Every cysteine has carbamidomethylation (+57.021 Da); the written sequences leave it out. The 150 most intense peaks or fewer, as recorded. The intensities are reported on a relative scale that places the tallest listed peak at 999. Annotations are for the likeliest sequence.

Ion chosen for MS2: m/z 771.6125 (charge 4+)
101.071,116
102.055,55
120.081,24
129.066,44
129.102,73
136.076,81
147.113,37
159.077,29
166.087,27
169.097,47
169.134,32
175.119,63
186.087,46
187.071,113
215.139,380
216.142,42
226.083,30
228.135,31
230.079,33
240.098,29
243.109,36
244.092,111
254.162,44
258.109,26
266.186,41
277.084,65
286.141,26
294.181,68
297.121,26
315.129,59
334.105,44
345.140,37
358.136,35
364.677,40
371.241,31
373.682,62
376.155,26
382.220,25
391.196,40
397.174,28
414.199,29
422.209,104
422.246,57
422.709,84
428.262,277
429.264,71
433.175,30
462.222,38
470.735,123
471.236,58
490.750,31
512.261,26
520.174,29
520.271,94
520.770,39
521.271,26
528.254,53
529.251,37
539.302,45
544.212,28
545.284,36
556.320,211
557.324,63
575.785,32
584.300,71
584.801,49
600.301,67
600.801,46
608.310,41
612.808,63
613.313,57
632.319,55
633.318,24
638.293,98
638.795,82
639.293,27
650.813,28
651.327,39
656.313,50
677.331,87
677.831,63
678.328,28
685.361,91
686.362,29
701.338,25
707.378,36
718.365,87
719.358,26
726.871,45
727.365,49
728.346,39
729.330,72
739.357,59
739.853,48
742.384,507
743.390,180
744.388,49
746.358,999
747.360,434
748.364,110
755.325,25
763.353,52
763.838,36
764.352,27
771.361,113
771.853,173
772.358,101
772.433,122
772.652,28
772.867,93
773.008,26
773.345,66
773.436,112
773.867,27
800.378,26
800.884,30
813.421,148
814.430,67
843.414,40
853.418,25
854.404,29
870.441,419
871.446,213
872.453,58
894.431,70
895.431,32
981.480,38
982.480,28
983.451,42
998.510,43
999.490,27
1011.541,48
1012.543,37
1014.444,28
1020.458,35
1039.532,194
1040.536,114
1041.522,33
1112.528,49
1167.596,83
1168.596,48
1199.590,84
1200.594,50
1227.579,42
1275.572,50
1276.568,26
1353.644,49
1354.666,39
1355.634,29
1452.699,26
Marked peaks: 215.139: y2, 371.241: y3, 428.262: y4, 556.320: y5, 685.361: y6, 742.384: y7, 813.421: y8, 870.441: y9, 998.510: y10, 1227.579: y12, 1355.634: y14, 254.162: b2, 382.220: b3, 545.284: b4, 632.319: b5, 746.358: b6, 373.682: b6++, 843.414: b7, 422.209: b7++, 470.735: b8++, 1039.532: b9, 520.271: b9++, 1167.596: b10, 584.300: b10++, 612.808: b11++, 1353.644: b12, 677.331: b12++, 726.871: b13++, 800.378: b14++, 853.418: y9-NH3, 981.480: y10-NH3, 490.750: y10-H2O++, 1014.444: y20-NH3++, 528.254: b4-NH3, 728.346: b6-H2O, 729.330: b6-NH3, 364.677: b6-H2O++, 462.222: b8-NH3++, 575.785: b10-NH3++, 718.365: a6, 1011.541: a9, 129.066: int GA, 159.077: int GE-CO, 186.087: int QG, 187.071: int GE, 228.135: int VQ, 230.079: int DN, 240.098: int EQ-H2O, 243.109: int NQ, 244.092: int GAD, 258.109: int EQ, 277.084: int M(+15.99)E, 286.141: int GEV, 294.181: int PPV, 297.121: int QGE-H2O, 315.129: int QGE, 334.105: int M(+15.99)EG, 358.136: int DNQ, 376.155: int EVM(+15.99), 414.199: int VQGE, 433.175: int GEVM(+15.99), 101.071: Q immonium, 102.055: E immonium, 136.076: Y immonium, 216.142: y2 13C, 422.709: b7++ 13C, 429.264: y4 13C, 471.236: b8++ 13C, 520.770: b9++ 13C, 521.271: b9++ 13C2, 557.324: y5 13C, 584.801: b10++ 13C, 613.313: b11++ 13C, 633.318: b5 13C, 677.831: b12++ 13C, 678.328: b12++ 13C2, 686.362: y6 13C, 743.390: y7 13C, 744.388: y7 13C2, 747.360: b6 13C, 748.364: b6 13C2, 800.884: b14++ 13C, 814.430: y8 13C, 871.446: y9 13C, 872.453: y9 13C2, 982.480: y10-NH3 13C, 1012.543: a9 13C, 1040.536: b9 13C, 1168.596: b10 13C
Suggested sequence: RPQYSNPPVQGEVM(+15.99)EGADNQGAGEQGRPV, probability 99%
Modified residues: oxidation on M14
Theoretical neutral mass: 3082.4163 Da
Share of listed intensity explained: 73%
Source protein: Y-box-binding protein 1 (YBX1, P67809)
Position in protein: 205-233
Taxon: Homo sapiens
Neutral mass: 3082.421 Da

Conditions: Biological source: Homo sapiens. Sample details: strain: primary erythroid progenitor (CFU-E) cells; material: whole cell lysate; clinical group: healthy donor; treatment: unstimulated, growth factor deprived; method: label-free LC-MS/MS, Q Exactive. MS/MS fragmentation: HCD.